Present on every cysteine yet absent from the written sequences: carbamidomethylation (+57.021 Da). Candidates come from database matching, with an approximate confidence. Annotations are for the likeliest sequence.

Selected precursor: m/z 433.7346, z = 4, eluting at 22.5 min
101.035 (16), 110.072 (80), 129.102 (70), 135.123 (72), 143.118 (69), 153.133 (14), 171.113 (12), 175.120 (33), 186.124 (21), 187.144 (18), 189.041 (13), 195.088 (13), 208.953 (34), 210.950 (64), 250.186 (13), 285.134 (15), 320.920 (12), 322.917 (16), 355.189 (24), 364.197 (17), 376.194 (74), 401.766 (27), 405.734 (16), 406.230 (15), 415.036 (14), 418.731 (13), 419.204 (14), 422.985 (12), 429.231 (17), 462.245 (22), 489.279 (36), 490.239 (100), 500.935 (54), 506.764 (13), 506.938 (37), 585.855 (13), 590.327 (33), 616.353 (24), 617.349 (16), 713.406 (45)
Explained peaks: 101.035 b1, 110.072 H immonium, 175.120 y1, 186.124 a2, 355.189 y7-18(2+), 364.197 y7(2+), 376.194 y4, 429.231 prec-18(4+), 489.279 y5, 506.938 y14(3+), 590.327 y6
Peptide candidates: {"[+43.0058]-GLGKGHKFHHTIGGSR": "strong"}
PTMs: carbamylation on the N-terminus
Molecular formula: C75H118N28O20
Precursor error: +0.9 ppm
Bond coverage: 7 of 15
Organism: Homo sapiens

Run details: The sample analysed here came from Homo sapiens. The protease here was trypsin. Fragmentation was carried out by HCD.